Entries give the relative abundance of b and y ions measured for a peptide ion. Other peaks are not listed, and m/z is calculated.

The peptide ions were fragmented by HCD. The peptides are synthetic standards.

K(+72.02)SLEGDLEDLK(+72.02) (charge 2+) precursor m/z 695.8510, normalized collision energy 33
219.134 [10] [y1]
288.155 [58] [b2]
401.239 [53] [b3]
576.288 [19] [y4]
689.372 [91] [y5]
861.420 [89] [y7]
990.463 [73] [y8]
1103.547 [100] [y9]
1190.579 [82] [y10]

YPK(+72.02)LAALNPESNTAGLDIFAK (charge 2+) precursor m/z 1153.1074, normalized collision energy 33
147.113 [17] [y1]
218.150 [15] [y2]
261.123 [7] [b2]
365.218 [26] [y3]
461.239 [100] [b3]
478.302 [17] [y4]
574.324 [35] [b4]
593.329 [11] [y5]
645.361 [19] [b5]
706.413 [7] [y6]
716.398 [27] [b6]
736.375 [5] [b13^2]
763.435 [29] [y7]
829.482 [15] [b7]
834.472 [13] [y8]
935.520 [11] [y9]
943.525 [24] [b8]
1049.563 [5] [y10]
1136.595 [21] [y11]
1265.637 [5] [y12]
1362.690 [100] [y13]
1476.733 [40] [y14]
1589.817 [14] [y15]
1660.854 [15] [y16]
1731.891 [18] [y17]
1844.975 [6] [y18]

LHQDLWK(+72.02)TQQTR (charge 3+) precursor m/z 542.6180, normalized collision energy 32
175.119 [74] [y1]
251.150 [31] [b2]
266.646 [1] [y4^2]
276.167 [16] [y2]
304.164 [7] [b5^2]
397.203 [4] [b6^2]
404.225 [21] [y3]
494.236 [25] [b4]
497.261 [3] [b7^2]
532.284 [35] [y4]
547.785 [1] [b8^2]
607.320 [39] [b5]
611.814 [1] [b9^2]
624.323 [1] [y9^2]
633.331 [100] [y5]
675.844 [3] [b10^2]
726.367 [1] [b11^2]
793.399 [22] [b6]
833.448 [37] [y6]
993.515 [5] [b7]

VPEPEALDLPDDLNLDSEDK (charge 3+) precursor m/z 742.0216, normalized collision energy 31
147.113 [45] [y1]
197.128 [19] [b2]
262.140 [22] [y2]
297.124 [19] [y5^2]
326.171 [40] [b3]
391.182 [2] [y3]
423.224 [16] [b4]
467.230 [4] [y8^2]
478.214 [59] [y4]
552.266 [11] [b5]
593.241 [44] [y5]
623.304 [67] [b6]
630.783 [39] [y11^2]
706.325 [47] [y6]
736.388 [18] [b7]
820.368 [80] [y7]
851.415 [100] [b8]
933.452 [26] [y8]
964.499 [47] [b9]
1048.479 [21] [y9]
1163.506 [38] [y10]
1176.578 [8] [b11]
1260.559 [11] [y11]
1291.605 [29] [b12]
1373.643 [8] [y12]
1404.689 [11] [b13]
1518.732 [3] [b14]

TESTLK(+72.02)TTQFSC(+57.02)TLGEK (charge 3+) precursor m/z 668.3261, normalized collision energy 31
147.113 [27] [y1]
231.098 [100] [b2]
276.155 [7] [y2]
318.130 [6] [b3]
333.177 [21] [y3]
366.692 [5] [b6^2]
397.689 [4] [y7^2]
417.216 [2] [b7^2]
419.177 [6] [b4]
446.261 [8] [y4]
532.261 [5] [b5]
535.253 [3] [y9^2]
648.820 [2] [b11^2]
732.377 [9] [b6]
833.425 [1] [b7]
835.901 [1] [b14^2]
886.940 [1] [y15^2]

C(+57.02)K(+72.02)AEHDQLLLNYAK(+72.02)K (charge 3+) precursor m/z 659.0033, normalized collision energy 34
147.113 [28] [y1]
347.229 [93] [y2]
348.190 [3] [y5^2]
418.266 [53] [y3]
461.274 [2] [y7^2]
471.193 [7] [b7^2]
581.329 [46] [y4]
695.372 [94] [y5]
698.293 [2] [b5]
707.888 [9] [y11^2]
772.409 [2] [y12^2]
807.928 [11] [y13^2]
808.456 [100] [y6]
907.986 [4] [y14^2]
921.540 [57] [y7]
1034.625 [18] [y8]
1162.683 [5] [y9]
1277.710 [8] [y10]

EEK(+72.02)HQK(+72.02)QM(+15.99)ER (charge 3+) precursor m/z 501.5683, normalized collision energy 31
175.119 [63] [y1]
226.102 [5] [y3^2]
259.092 [12] [b2]
290.131 [6] [y4^2]
304.162 [44] [y2]
390.189 [12] [y5^2]
451.197 [100] [y3]
454.219 [29] [y6^2]
459.209 [10] [b3]
462.725 [5] [b6^2]
522.748 [77] [y7^2]
526.754 [1] [b7^2]
579.255 [98] [y4]
596.267 [10] [b4]
622.806 [65] [y8^2]
687.328 [15] [y9^2]
779.372 [20] [y5]
907.430 [28] [y6]
924.442 [1] [b6]
1044.489 [3] [y7]
1052.501 [1] [b7]

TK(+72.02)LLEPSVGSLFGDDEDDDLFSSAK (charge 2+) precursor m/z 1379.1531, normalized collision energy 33
147.113 [5] [y1]
302.171 [92] [b2]
392.214 [13] [y4]
415.255 [100] [b3]
528.339 [12] [b4]
539.282 [16] [y5]
652.366 [11] [y6]
657.382 [12] [b5]
767.393 [9] [y7]
882.420 [8] [y8]
997.447 [7] [y9]
1126.490 [8] [y10]
1241.517 [9] [y11]
1413.565 [14] [y13]
1560.634 [7] [y14]
1817.771 [7] [y17]

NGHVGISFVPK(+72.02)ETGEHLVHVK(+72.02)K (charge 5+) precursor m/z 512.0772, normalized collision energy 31
147.113 [8] [y1]
172.072 [16] [b2]
195.124 [1] [y4^3]
223.652 [1] [y3^2]
292.182 [1] [y4^2]
311.527 [1] [y7^3]
341.716 [1] [y5^2]
347.229 [10] [y2]
373.549 [1] [y9^3]
446.297 [9] [y3]
456.240 [2] [b9^2]
466.787 [7] [y7^2]
504.767 [2] [b10^2]
516.951 [1] [y12^3]
531.309 [1] [y8^2]
542.270 [1] [b15^3]
549.302 [100] [y13^3]
559.819 [1] [y9^2]
582.325 [4] [y14^3]
583.356 [12] [y4]
610.343 [3] [y10^2]
631.347 [1] [y15^3]
660.358 [1] [y16^3]
669.346 [1] [b12^2]
674.865 [8] [y11^2]
682.425 [8] [y5]
774.923 [7] [y12^2]
795.509 [6] [y6]
823.449 [5] [y13^2]
872.983 [1] [y14^2]
881.431 [1] [b16^2]
911.473 [1] [b9]
932.568 [1] [y7]
1046.575 [1] [y17^2]
1118.632 [1] [y9]
1124.620 [1] [y19^2]
1221.661 [1] [y21^2]

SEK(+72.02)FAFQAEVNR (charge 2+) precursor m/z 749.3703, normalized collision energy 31
175.119 [28] [y1]
217.082 [3] [b2]
289.162 [7] [y2]
388.230 [9] [y3]
417.198 [23] [b3]
517.273 [22] [y4]
541.275 [3] [y9^2]
564.266 [1] [b4]
588.310 [11] [y5]
635.304 [8] [b5]
662.314 [13] [b11^2]
716.369 [10] [y6]
863.437 [18] [y7]
934.474 [100] [y8]
1081.542 [12] [y9]
1281.659 [8] [y10]

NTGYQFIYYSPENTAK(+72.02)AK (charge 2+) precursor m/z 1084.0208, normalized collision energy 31
147.113 [11] [y1]
216.098 [56] [b2]
218.150 [14] [y2]
273.119 [39] [b3]
418.266 [19] [y3]
436.183 [25] [b4]
489.303 [32] [y4]
509.264 [6] [y9^2]
564.241 [13] [b5]
590.351 [14] [y5]
672.328 [10] [y11^2]
704.394 [11] [y6]
711.310 [46] [b6]
802.404 [3] [y13^2]
824.394 [9] [b7]
833.436 [3] [y7]
930.489 [54] [y8]
976.475 [15] [y16^2]
987.457 [12] [b8]
1017.521 [97] [y9]
1150.520 [16] [b9]
1180.584 [100] [y10]
1343.648 [95] [y11]
1456.732 [28] [y12]
1463.648 [3] [b12]
1603.800 [12] [y13]

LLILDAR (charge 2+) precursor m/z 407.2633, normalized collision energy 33
175.119 [29] [y1]
227.175 [28] [b2]
246.156 [100] [y2]
294.179 [5] [y5^2]
340.259 [2] [b3]
361.183 [11] [y3]
474.267 [24] [y4]
587.351 [52] [y5]

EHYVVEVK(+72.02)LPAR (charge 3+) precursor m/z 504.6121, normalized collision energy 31
172.108 [7] [y3^2]
175.119 [28] [y1]
246.156 [3] [y2]
267.109 [100] [b2]
328.708 [7] [y5^2]
343.209 [65] [y3]
378.242 [7] [y6^2]
430.172 [45] [b3]
456.293 [14] [y4]
529.241 [20] [b4]
628.309 [13] [b5]
656.409 [34] [y5]
755.477 [9] [y6]
757.352 [22] [b6]
856.420 [6] [b7]
884.520 [2] [y7]

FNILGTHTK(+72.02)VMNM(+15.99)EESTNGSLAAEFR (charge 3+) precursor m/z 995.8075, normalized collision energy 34
175.119 [42] [y1]
262.119 [100] [b2]
297.156 [6] [y5^2]
322.187 [51] [y2]
375.203 [30] [b3]
451.230 [12] [y3]
522.267 [25] [y4]
592.327 [4] [b10^2]
593.304 [34] [y5]
706.388 [22] [y6]
783.415 [5] [b7]
793.420 [19] [y7]
850.442 [65] [y8]
884.462 [5] [b8]
964.485 [56] [y9]
1065.532 [35] [y10]
1084.579 [23] [b9]
1152.564 [75] [y11]
1183.647 [26] [b10]
1281.607 [30] [y12]
1314.688 [12] [b11]
1410.650 [14] [y13]
1428.730 [11] [b12]